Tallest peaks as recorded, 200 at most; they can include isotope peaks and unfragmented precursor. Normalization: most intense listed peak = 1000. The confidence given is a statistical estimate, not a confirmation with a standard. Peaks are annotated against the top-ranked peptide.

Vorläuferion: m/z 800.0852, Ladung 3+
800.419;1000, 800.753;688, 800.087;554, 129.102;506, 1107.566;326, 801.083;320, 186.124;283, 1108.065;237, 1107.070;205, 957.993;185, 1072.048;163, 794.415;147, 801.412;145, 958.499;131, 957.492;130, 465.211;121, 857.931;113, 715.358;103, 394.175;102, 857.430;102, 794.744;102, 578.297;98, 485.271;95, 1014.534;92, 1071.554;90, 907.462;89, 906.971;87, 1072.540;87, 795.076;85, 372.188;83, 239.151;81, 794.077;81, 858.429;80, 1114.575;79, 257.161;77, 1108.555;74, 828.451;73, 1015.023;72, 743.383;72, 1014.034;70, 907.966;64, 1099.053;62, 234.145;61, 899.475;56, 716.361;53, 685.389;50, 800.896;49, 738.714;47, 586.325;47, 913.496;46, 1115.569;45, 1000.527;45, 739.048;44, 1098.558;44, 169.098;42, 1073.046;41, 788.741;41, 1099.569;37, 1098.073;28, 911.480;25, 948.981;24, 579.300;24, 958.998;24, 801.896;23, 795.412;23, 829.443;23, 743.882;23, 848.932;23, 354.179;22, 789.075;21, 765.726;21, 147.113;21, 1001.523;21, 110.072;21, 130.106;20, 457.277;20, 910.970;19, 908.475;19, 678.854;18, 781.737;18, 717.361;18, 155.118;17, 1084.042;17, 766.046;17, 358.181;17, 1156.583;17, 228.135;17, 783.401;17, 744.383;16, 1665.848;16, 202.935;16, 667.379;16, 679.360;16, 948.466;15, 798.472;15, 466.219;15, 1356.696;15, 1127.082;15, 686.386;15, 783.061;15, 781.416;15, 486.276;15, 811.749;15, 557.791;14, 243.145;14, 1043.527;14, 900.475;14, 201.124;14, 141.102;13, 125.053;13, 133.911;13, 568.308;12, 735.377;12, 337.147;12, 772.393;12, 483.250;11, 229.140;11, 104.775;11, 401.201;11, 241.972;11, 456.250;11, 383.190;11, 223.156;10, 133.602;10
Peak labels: y1 (147.113); y2 (234.145); y3 (394.175); y4 (465.211); y5 (578.297); y6 (715.358); y6^2 (358.181); y7 (828.451); y8 (899.475); y9 (1000.527); y10 (1114.575); y10^2 (557.791); y12 (1356.696); y12^2 (678.854); y13^2 (743.383); y15^2 (857.430); y16^2 (906.971); y17^2 (957.492); y18^2 (1014.034); y19^2 (1071.554); y20^2 (1107.070); b2 (186.124); b3 (257.161); b4 (372.188); b5 (485.271); b6 (586.325); b7 (685.389); b8 (798.472); b9 (913.496); b11 (1156.583); b17^2 (910.970); y1-H2O (129.102); y15-NH3^2 (848.932); y17-NH3^2 (948.981); y20-H2O^2 (1098.073); y20-NH3^2 (1098.558); b2-NH3 (169.098); b3-H2O (239.151); b4-H2O (354.179); b6-H2O (568.308); b7-H2O (667.379); a5 (457.277); precursor-H2O^3 (794.077); precursor-NH3^3 (794.415); precursor^3 (800.087); internal TV (201.124); internal NK (243.145); internal ADLT (401.201); imm. H (110.072); y1-H2O isotope (130.106); y4 isotope (466.219); b5 isotope (486.276); y5 isotope (579.300); y12^2 isotope (679.360); b7 isotope (686.386); y6 isotope (716.361); y6 2nd isotope (717.361); y13^2 isotope (743.882); y13^2 2nd isotope (744.383); precursor-NH3^3 isotope (794.744); precursor-NH3^3 2nd isotope (795.076); precursor-NH3^3 3rd isotope (795.412); precursor^3 isotope (800.419); precursor^3 2nd isotope (800.753); precursor^3 3rd isotope (801.083); y15^2 isotope (857.931); y15^2 2nd isotope (858.429); y8 isotope (900.475); y17^2 isotope (957.993); y17^2 2nd isotope (958.499); y17^2 3rd isotope (958.998); y9 isotope (1001.523); y18^2 isotope (1014.534); y19^2 isotope (1072.048); y20-NH3^2 isotope (1099.053); y20^2 isotope (1107.566); y20^2 2nd isotope (1108.065); y10 isotope (1115.569)
Candidate sequences:
#1 GKADLTVLDENKNTALHLAC[Carbamidomethyl]SK (confident)
Molecular formula: C101H172N30O35S
Calculated monoisotopic mass: 2397.2322 Da
Error: +0.7 ppm
Intensity explained: 86%
Protein match: Serine/threonine-protein phosphatase 6 regulatory ankyrin repeat subunit C (ANKRD52, Q8NB46)
Residues: 914-935
Taxon: Homo sapiens
Order taken from the database: G1-K2

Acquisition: Organism: Homo sapiens. Peptides were generated by digestion with trypsin. Fragmented by HCD.